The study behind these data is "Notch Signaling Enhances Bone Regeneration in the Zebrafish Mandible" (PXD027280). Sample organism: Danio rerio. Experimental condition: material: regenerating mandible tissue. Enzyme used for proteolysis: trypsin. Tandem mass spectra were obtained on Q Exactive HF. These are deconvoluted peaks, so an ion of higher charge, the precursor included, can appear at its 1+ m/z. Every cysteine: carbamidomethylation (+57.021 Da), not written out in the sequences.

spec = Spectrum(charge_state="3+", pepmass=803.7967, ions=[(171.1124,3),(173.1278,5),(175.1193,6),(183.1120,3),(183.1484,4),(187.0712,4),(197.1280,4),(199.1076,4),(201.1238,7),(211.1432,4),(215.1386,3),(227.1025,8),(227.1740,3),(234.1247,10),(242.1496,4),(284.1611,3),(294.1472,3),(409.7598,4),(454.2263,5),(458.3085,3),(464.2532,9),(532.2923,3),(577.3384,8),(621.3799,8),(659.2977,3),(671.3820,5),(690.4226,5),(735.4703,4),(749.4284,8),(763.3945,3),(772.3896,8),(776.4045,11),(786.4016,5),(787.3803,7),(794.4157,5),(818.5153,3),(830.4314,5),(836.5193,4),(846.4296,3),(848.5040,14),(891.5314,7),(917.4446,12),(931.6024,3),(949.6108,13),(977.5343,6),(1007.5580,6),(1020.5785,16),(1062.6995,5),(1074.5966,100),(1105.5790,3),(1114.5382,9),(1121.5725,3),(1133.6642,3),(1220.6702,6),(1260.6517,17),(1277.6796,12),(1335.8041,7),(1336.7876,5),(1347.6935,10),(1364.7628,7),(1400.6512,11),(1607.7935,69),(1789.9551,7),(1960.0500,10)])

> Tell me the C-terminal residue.
Arginine (R).

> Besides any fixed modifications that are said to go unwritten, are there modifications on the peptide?
The answer is no.

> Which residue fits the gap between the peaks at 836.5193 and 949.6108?
gap=113.0915; residue=leucine or isoleucine (L/I); residue mass=113.0841

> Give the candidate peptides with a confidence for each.
KLSPPLVTLLSGEPEVQYVALR [99%]

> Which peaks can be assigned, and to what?
175.12 → y1
409.76 → b8-H2O^2
458.31 → y4
621.38 → y5
735.47 → b7
749.43 → y6
818.52 → b8-H2O
836.52 → b8
848.50 → y7
931.60 → b9-H2O
949.61 → b9
977.53 → y8
1062.70 → b10
1074.60 → y9
1260.65 → y11
1335.80 → b13
1347.69 → y12

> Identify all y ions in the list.
y1, y4, y5, y6, y7, y8, y9, y11 and y12.

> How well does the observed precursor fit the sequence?
The mass error is +0.2 ppm, as the calculated m/z is 803.7966.

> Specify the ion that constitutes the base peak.
For m/z 1074.5966, the assignment is y9: the last 9 residues (PEVQYVALR), charge 1+.